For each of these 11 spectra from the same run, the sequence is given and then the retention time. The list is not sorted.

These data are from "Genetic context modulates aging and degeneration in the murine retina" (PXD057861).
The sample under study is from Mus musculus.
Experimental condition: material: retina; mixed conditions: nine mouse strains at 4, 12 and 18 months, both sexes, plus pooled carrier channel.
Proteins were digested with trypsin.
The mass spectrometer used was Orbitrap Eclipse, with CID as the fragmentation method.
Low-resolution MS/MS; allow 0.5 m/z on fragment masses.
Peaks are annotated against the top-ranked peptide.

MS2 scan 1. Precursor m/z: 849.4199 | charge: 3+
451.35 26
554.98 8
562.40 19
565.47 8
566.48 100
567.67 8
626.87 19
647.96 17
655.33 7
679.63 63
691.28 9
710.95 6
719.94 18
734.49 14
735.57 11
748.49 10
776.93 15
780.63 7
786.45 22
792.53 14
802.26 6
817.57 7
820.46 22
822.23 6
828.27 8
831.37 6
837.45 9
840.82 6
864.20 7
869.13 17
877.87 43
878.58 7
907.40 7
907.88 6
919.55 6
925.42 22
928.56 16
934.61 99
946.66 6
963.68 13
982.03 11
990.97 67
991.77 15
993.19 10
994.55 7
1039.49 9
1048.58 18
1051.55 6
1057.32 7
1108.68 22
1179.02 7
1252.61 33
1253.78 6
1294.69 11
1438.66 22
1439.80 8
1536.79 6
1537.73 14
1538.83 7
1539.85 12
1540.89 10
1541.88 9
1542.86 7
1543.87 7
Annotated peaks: y(1) 451.35, y(8)^2 554.98, y(2) 566.48, y(2) M+1 567.67, b(7)^2 626.87, y(10)^2 647.96, b(8)^2 655.33, y(3) 679.63, b(5) 691.28, b(9)-H2O^2 710.95, b(9)^2 719.94, b(10)^2 748.49, b(11)^2 776.93, y(16)^3 786.45, y(4) 792.53, b(6)-H2O 802.26, b(12)^2 or b(6) 820.46, y(11)^2 864.20, b(13)-H2O^2 869.13, b(13)^2 877.87, y(12)-H2O^2 919.55, b(14)-H2O^2 925.42, y(12)^2 928.56, b(14)^2 934.61, b(15)-H2O^2 982.03, b(15)^2 990.97, y(13)^2 993.19, y(6) 994.55, b(16)-H2O^2 1039.49, b(16)^2 or y(14)-H2O^2 1048.58, y(7) 1051.55, y(8) 1108.68, y(16)^2 1179.02, b(7) 1252.61, b(7) M+1 1253.78, y(10) 1294.69, b(9) 1438.66, b(9) M+1 1439.80
Peptide candidates:
1. [Acetyl]-M[Oxidation]DQEEEK[TMTpro]GEGGSDLLDK[TMTpro] [99%]
Retention time: 72.8 min

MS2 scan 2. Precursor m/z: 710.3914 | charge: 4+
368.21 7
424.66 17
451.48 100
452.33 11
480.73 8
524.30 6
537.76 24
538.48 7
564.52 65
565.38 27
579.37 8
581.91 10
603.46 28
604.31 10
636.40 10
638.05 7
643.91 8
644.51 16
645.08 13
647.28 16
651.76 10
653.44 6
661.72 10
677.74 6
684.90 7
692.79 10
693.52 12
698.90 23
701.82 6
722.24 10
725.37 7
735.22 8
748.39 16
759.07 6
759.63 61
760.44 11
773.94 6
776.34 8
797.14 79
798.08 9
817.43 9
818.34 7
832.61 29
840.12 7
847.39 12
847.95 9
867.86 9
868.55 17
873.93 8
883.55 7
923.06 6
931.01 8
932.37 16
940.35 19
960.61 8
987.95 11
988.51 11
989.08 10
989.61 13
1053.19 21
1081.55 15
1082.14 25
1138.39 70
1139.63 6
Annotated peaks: y(1) 451.48, y(1) M+1 452.33, y(2) 564.52, y(2) M+1 565.38, y(9)^2 645.08, b(4) 748.39, y(11)^2 773.94, y(12)^2 817.43, b(12)^2 832.61, b(5) 847.39, b(13)^2 867.86, b(14)-H2O^2 923.06, y(14)-H2O^2 931.01, y(14)^2 940.35, b(6) 960.61, b(15)^2 988.51, b(16)^2 1053.19, b(17)^2 1081.55, b(18)^2 1138.39
Peptide candidates:
1. [TMTpro]-NEAEVINMSEELAQLEGILK[TMTpro] [99%]
Retention time: 149.8 min

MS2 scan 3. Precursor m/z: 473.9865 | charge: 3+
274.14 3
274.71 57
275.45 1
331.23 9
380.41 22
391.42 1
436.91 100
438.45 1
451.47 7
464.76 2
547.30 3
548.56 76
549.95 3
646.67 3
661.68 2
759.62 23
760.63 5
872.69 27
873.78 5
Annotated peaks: y(2)^2 274.71, y(3)^2 331.23, b(4)^2 380.41, b(5)^2 436.91, y(1) 451.47, y(2) 548.56, b(3) 646.67, y(3) 661.68, b(4) 759.62, b(4) M+1 760.63, b(5) 872.69, b(5) M+1 873.78
Peptide candidates:
1. [TMTpro]-VELLLPK[TMTpro] [85%]
2. [TMTpro]-VEILIPK[TMTpro] [10%]
The sequence fits with Ile and with Leu.
Retention time: 103.1 min

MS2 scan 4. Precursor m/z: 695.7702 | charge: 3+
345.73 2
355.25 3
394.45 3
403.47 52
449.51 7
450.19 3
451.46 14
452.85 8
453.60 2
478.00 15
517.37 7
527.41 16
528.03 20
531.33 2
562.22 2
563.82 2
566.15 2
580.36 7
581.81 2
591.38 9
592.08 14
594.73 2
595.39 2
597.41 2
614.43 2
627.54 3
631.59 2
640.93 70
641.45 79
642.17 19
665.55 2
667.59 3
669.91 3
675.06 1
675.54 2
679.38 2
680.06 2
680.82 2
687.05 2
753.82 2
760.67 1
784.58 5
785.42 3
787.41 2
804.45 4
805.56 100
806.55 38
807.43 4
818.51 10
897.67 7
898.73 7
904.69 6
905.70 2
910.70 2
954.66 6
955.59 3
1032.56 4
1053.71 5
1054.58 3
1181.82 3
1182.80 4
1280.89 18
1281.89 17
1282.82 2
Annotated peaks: y(4)^2 403.47, y(1) 451.46, y(5)^2 452.85, b(7)^2 478.00, b(2) 517.37, b(8)^2 527.41, y(2) 580.36, b(9)^2 591.38, b(10)^2 640.93, b(5) 784.58, b(5) M+1 785.42, y(4) 805.56, y(4) M+1 806.55, b(6) 897.67, y(5) 904.69, y(5) M+1 905.70, b(7) 954.66, b(7) M+1 955.59, y(6) 1032.56, b(8) 1053.71, b(8) M+1 1054.58, b(9) 1181.82, b(10) 1280.89, b(10) M+1 1281.89
Peptide candidates:
1. [TMTpro]-VLGPLIGVQVPQEK[TMTpro] [99%]
Retention time: 111.2 min

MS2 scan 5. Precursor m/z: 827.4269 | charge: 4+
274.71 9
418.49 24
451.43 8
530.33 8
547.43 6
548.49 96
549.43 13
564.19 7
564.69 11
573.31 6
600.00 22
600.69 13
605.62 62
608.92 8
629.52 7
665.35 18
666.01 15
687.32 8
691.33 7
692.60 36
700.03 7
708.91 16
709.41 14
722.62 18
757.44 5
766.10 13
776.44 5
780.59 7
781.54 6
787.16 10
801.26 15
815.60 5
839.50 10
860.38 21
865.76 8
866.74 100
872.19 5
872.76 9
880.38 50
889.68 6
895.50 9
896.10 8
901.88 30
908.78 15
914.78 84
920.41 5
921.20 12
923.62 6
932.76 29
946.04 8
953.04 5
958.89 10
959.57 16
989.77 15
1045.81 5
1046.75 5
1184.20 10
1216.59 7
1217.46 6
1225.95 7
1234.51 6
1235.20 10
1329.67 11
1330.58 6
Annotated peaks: b(1) 418.49, y(1) 451.43, y(2) 548.49, y(2) M+1 549.43, y(3) 605.62, y(9)^2 629.52, y(4) 692.60, y(11)^2 722.62, y(12)^2 766.10, b(5) 815.60, y(5) 839.50, b(14)-H2O^2 880.38, b(15)^2 932.76, y(15)^2 946.04, y(16)^2 989.77, b(20)^2 1184.20, b(21)-H2O^2 1225.95
Peptide candidates:
1. [TMTpro]-LPSNVDQSALSC[Carbamidomethyl]SLSADGM[Oxidation]LTFSGPK[TMTpro] [99%]
Retention time: 112.0 min

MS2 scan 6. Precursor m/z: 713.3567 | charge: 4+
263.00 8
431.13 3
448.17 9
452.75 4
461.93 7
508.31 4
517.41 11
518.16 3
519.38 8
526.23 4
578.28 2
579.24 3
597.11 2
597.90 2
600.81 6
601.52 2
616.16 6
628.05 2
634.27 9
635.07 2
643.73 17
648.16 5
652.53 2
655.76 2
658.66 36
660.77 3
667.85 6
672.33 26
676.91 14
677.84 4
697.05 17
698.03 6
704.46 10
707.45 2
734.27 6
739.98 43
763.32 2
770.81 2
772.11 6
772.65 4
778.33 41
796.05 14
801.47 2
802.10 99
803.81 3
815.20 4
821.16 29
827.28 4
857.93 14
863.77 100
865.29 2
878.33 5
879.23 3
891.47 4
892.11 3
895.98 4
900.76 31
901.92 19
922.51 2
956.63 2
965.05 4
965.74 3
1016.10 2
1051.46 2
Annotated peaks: y(2) 263.00, y(4) 448.17, y(5) 519.38, b(3) 578.28, y(6) 634.27, y(6) M+1 635.07, y(12)^3 643.73, y(9)^2 655.76, b(10)^3 658.66, b(11)^3 697.05, b(4) 707.45, b(12)^3 739.98, y(7) 763.32, b(13)^3 778.33, b(14)^3 802.10, b(15)^3 or b(5) 821.16, b(16)^3 863.77, y(8) 878.33, y(8) M+1 879.23, y(11)^2 900.76, b(6) 922.51, y(12)^2 965.05, b(7) 1051.46
Peptide candidates:
1. [TMTpro]-DTGENTEGK[TMTpro]K[TMTpro]DEDAGQDE [99%]
Retention time: 41.5 min

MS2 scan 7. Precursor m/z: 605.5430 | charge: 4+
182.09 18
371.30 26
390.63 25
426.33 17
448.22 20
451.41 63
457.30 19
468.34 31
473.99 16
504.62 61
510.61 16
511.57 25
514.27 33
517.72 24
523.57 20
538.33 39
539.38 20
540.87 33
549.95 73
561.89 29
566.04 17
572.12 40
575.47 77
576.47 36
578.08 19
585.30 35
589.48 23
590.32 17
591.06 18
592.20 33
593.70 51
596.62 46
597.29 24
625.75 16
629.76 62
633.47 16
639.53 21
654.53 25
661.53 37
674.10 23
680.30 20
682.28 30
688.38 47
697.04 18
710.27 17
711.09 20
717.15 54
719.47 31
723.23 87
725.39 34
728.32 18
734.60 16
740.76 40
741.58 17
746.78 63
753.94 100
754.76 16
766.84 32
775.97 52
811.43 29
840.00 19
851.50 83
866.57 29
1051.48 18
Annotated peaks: y(1) 182.09, y(7)^2 426.33, b(1) 468.34, y(5) 575.47, y(5) M+1 576.47, b(10)^2 585.30, b(2) 597.29, b(3) 654.53, y(12)^2 661.53, y(6) 688.38, y(13)^2 697.04, b(13)-H2O^2 719.47, y(14)^2 725.39, b(13)^2 728.32, y(15)^2 753.94, b(14)-H2O^2 775.97, y(16)^2 811.43, y(17)^2 840.00, y(7) 851.50, b(15)^2 866.57, y(9) 1051.48
Peptide candidates:
1. [TMTpro]-YEGSGDGGAAAQSLYIANHAY [99%]
Retention time: 82.9 min

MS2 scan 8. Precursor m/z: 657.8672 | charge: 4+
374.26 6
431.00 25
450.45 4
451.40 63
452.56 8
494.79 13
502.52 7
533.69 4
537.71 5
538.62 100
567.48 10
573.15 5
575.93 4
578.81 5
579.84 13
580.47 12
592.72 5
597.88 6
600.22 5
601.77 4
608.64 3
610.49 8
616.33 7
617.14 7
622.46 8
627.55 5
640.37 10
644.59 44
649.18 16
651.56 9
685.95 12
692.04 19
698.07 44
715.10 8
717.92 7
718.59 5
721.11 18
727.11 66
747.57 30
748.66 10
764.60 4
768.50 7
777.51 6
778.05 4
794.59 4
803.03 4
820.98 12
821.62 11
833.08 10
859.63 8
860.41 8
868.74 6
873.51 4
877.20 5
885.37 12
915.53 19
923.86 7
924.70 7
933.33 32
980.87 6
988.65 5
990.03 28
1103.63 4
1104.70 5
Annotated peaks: b(5)^2 431.00, y(1) 451.40, y(1) M+1 452.56, y(2) 538.62, b(9)-H2O^2 644.59, y(3) 651.56, y(10)^2 727.11, b(4) 747.57, b(4) M+1 748.66, y(4) 764.60, y(11)^2 777.51, y(12)^2 820.98, b(12)^2 833.08, b(13)-H2O^2 859.63, y(13)^2 885.37, b(14)^2 933.33, b(6) 988.65
Peptide candidates:
1. [TMTpro]-ITVELQSTEEETAELLSK[TMTpro] [99%]
Retention time: 128.5 min

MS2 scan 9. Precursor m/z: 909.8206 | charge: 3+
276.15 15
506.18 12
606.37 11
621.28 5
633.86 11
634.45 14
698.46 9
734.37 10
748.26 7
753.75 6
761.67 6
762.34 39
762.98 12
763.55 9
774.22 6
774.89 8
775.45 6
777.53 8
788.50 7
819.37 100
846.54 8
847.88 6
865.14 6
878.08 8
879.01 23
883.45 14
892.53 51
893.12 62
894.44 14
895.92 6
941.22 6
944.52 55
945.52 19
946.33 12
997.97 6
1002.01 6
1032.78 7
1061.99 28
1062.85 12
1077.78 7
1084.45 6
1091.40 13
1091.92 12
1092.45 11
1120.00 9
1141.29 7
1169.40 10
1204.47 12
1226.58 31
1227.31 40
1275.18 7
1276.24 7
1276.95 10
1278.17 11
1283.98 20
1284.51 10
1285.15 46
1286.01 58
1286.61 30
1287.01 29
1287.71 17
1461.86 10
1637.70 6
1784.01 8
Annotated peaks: y(2) 276.15, y(4) 506.18, b(2) 606.37, y(5) 621.28, b(5)^2 633.86, b(6)^2 698.46, y(6) 734.37, b(7)^2 762.34, b(8)^2 819.37, b(9)-H2O^2 883.45, b(9)^2 892.53, b(10)^2 941.22, y(8) 944.52, y(8) M+1 945.52, b(11)^2 997.97, y(15)^2 1061.99, y(9) 1091.40, b(14)^2 1169.40, y(10) 1204.47, b(15)^2 1226.58, b(16)^2 1276.95, y(12) 1461.86, b(9) 1784.01
Peptide candidates:
1. [TMTpro]-WDK[TMTpro]VEEQLFPLIDDDTR [99%]
Retention time: 126.8 min

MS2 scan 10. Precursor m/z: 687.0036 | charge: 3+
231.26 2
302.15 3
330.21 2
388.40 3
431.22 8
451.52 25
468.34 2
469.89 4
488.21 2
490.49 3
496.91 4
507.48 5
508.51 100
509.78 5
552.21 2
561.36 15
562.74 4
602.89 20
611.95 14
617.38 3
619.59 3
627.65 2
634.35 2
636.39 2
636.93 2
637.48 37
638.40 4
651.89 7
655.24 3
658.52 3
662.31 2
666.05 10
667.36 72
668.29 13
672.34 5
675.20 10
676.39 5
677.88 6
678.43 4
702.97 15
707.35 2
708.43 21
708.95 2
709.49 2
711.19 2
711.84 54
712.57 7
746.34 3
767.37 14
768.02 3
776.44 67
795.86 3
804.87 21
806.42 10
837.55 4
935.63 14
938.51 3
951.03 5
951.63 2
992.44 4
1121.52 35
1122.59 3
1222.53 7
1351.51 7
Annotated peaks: y(1) 451.52, y(6)^2 469.89, b(6)^2 496.91, y(2) 508.51, b(7)^2 561.36, y(8)^2 562.74, b(8)-H2O^2 602.89, b(8)^2 611.95, y(9)^2 627.65, y(3) 637.48, y(3) M+1 638.40, b(9)-H2O^2 667.36, b(3) 678.43, b(10)-H2O^2 702.97, y(4) 708.43, b(10)^2 711.84, b(11)-H2O^2 767.37, b(11)^2 776.44, b(12)-H2O^2 795.86, b(4) 806.42, y(5) 837.55, b(5) 935.63, y(6) 938.51, b(6) 992.44, b(7) 1121.52, b(7) M+1 1122.59, b(8) 1222.53, b(9) 1351.51
Peptide candidates:
1. [TMTpro]-EDEQEGETEAEGK[TMTpro] [99%]
Retention time: 41.5 min

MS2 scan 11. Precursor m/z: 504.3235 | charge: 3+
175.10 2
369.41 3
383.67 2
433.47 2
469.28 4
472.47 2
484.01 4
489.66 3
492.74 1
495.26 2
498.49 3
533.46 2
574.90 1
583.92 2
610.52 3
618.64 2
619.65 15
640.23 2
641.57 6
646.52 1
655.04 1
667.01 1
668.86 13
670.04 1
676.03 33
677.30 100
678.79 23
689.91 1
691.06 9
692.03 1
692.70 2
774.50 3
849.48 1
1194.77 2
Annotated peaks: y(1) 175.10, b(1)^2 369.41, b(2)^2 433.47, b(3)^2 484.01, prec-H2O^3 498.49, b(6)-H2O^2 610.52, b(6)^2 619.65, b(7)^2 668.86, y(7) 774.50
Peptide candidates:
1. [TMTpro]-K[TMTpro]QTVTAVR [99%]
Retention time: 37.9 min